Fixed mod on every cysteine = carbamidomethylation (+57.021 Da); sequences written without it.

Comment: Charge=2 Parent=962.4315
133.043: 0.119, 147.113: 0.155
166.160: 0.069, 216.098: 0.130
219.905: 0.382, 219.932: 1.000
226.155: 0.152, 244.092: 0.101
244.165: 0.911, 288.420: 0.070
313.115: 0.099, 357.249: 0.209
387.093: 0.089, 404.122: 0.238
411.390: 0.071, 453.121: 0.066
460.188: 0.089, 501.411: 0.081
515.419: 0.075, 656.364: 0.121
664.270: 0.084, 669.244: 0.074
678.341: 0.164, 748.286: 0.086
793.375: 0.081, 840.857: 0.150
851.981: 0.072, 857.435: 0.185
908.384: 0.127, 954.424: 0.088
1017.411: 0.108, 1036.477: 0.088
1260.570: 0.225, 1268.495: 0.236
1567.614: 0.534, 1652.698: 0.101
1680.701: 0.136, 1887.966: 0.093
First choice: NECFLSHKDDSPDLPK, carrying a sodium ion in place of a proton (+21.982 Da) at an undetermined site [probable]
Measured neutral mass: 1922.848 Da
Fragment assignments: {"y1+ +K": 147.11, "y2+ +P": 244.17, "y3+ +L": 357.25, "y6+ +SPD": 656.36, "y7+ +D(+21.98)": 793.38, "y8+ +D": 908.38, "y9+ +K": 1036.48, "y11+ +SH": 1260.57, "b2+ +NE": 244.09, "b3+ +C": 404.12, "b5+ +FL": 664.27, "b10+": 1268.50, "b13+ +SPD": 1567.61, "b14+ +L": 1680.70, "b14++": 840.86, "y2-H2O+": 226.16, "y12-H2O++": 678.34, "b3-NH3+": 387.09, "a2+": 216.10, "a14+": 1652.70, "C(cam) immonium": 133.04}

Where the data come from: The material is from Plasmodium falciparum 3D7. Conditions of this sample: material: asexual blood-stage parasites (saponin-isolated); genotype: PfCullin-2-cDDHA knock-in (HA-tagged); treatment: bait PfCullin-2-HA; extract: anti-HA immunoprecipitate. Enzyme: trypsin. How were the spectra acquired? On Q Exactive HF, using HCD.